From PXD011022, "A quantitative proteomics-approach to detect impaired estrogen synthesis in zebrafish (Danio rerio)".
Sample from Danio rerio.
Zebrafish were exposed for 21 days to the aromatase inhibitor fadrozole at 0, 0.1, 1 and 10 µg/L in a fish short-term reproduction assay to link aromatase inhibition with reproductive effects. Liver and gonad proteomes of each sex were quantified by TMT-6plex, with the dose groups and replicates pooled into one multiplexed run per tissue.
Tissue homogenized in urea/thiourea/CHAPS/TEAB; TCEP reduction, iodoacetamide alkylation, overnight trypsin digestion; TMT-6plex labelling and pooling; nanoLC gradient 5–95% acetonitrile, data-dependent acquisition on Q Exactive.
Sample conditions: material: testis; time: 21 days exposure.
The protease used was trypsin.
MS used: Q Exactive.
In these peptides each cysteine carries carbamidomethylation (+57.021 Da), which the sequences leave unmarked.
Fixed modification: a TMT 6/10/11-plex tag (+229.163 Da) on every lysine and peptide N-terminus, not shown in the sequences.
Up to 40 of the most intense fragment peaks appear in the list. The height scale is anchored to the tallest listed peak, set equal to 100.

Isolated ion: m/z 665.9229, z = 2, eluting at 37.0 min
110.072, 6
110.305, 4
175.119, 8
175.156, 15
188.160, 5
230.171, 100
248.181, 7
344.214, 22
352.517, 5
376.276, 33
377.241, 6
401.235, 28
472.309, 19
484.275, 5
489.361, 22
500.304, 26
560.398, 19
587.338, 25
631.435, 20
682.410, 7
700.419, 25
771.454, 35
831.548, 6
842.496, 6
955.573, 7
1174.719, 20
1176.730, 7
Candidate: NGVSLAALK
P(correct): 99%
PTMs: only the fixed ones
Elemental formula: C54[13C]8H109N13[15N]2O16
Explained intensity: 82%
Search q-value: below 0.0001
Measured neutral mass: 1329.831 Da
Residues the ladder does not order: none
Peak assignments:
376.276 → y(1)
489.361 → y(2)
560.398 → y(3)
631.435 → y(4)
831.548 → y(6)
344.214 → b(1)
401.235 → b(2)
500.304 → b(3)
587.338 → b(4)
700.419 → b(5)
771.454 → b(6)
842.496 → b(7)
955.573 → b(8)
682.410 → b(5)-H2O
472.309 → a(3)
230.171 → intact tag